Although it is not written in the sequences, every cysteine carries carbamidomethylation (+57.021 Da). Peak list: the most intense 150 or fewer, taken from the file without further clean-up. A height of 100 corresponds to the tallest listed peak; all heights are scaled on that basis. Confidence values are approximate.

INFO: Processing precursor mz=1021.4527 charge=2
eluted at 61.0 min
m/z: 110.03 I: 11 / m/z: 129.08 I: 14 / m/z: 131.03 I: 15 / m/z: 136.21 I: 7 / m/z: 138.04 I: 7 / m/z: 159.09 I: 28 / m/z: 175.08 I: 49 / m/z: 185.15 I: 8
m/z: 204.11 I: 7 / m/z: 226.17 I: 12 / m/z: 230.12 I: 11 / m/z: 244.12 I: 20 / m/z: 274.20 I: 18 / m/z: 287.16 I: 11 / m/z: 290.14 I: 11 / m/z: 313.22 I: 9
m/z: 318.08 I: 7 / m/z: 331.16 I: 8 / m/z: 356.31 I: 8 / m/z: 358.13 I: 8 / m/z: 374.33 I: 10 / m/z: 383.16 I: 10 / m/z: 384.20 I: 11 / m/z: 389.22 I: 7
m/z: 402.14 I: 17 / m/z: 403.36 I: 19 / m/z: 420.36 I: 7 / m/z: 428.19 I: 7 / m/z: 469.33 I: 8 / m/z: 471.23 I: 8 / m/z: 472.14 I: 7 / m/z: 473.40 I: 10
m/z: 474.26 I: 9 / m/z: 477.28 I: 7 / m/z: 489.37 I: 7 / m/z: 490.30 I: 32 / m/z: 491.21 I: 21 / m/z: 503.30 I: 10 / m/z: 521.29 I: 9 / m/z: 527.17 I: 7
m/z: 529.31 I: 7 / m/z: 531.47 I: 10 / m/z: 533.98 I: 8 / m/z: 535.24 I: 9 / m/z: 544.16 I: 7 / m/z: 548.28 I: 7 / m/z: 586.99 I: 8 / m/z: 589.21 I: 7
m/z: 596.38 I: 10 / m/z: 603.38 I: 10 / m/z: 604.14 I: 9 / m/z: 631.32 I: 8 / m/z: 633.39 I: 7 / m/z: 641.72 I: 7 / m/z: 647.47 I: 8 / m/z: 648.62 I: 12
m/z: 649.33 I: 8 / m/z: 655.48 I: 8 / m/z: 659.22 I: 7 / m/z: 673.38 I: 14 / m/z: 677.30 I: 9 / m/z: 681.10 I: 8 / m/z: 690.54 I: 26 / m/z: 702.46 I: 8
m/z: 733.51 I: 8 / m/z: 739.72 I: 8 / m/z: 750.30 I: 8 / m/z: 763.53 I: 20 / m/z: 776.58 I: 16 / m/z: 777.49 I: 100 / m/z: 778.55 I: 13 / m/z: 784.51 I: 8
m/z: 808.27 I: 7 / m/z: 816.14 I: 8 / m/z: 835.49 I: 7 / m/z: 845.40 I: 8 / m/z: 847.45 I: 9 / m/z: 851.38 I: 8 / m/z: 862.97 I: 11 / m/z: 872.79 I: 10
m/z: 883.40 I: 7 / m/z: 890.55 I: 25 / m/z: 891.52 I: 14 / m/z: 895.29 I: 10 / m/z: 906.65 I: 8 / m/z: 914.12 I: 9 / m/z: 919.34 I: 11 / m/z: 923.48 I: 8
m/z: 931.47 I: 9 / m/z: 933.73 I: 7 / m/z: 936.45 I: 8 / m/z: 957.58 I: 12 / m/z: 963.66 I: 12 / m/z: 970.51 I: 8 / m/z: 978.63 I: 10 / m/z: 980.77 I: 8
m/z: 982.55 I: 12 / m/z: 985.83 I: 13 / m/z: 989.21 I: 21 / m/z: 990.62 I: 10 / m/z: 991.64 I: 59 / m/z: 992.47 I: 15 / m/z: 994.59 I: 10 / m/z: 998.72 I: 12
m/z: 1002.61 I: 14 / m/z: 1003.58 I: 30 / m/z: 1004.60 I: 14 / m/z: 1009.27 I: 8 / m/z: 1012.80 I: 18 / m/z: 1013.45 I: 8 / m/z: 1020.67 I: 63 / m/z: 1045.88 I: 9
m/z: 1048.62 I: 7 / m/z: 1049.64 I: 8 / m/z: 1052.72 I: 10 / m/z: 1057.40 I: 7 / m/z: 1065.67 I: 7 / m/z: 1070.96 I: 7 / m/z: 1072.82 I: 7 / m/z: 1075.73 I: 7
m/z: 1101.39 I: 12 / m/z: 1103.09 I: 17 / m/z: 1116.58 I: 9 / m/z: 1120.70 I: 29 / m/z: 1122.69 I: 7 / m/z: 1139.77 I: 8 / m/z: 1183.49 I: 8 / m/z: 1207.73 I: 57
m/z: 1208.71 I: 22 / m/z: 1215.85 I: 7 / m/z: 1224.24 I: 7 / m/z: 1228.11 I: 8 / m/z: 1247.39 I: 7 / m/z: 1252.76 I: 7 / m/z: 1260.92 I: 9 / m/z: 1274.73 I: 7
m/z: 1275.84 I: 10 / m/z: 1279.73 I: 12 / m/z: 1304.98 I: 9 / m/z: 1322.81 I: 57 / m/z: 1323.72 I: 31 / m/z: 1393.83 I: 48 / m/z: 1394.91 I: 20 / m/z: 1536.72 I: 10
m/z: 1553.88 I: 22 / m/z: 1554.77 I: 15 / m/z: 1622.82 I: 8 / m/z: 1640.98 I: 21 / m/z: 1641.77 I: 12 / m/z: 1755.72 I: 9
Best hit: SAAGDSCADSETLSSLSLDR [almost certain, 99%]
Modified residues: only the fixed ones | Monoisotopic mass: 2040.8906 Da | Intensity explained: 42% | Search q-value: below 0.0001 | From protein: Uncharacterized protein (TGME49_314265, S8G2Q6) | Position in protein: 689-708 | Protein's organism: Toxoplasma gondii | Precursor neutral mass: 2040.891 Da | Order not fixed by the main ion series: S1-A2
Labelled peaks: 175.08: y1 +R, 290.14: y2 +D, 403.36: y3 +L, 490.30: y4 +S, 603.38: y5 +L, 690.54: y6 +S, 777.49: y7 +S, 890.55: y8 +L, 991.64: y9 +T, 1120.70: y10 +E, 1207.73: y11 +S, 1322.81: y12 +D, 1393.83: y13 +A, 1553.88: y14 +C, 1640.98: y15 +S, 159.09: b2 +SA, 230.12: b3 +A, 287.16: b4 +G, 402.14: b5 +D, 489.37: b6 +S, 649.33: b7 +C, 835.49: b9 +AD, 1622.82: y15-H2O, 384.20: b5-H2O, 471.23: b6-H2O, 631.32: b7-H2O, 702.46: b8-H2O, 374.33: a5, 1012.80: p-H2O^2, 778.55: y7+i, 891.52: y8+i, 992.47: y9+i, 1208.71: y11+i, 1323.72: y12+i, 1394.91: y13+i, 1554.77: y14+i

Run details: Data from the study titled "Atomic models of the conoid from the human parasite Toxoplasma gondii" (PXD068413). Species: Toxoplasma gondii. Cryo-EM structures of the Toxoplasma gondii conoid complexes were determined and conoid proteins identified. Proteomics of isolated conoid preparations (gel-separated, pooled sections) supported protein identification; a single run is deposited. Peptides were generated by digestion with trypsin. What were the spectra measured on? Orbitrap Eclipse. MS2 resolution: low (0.5 m/z tolerance).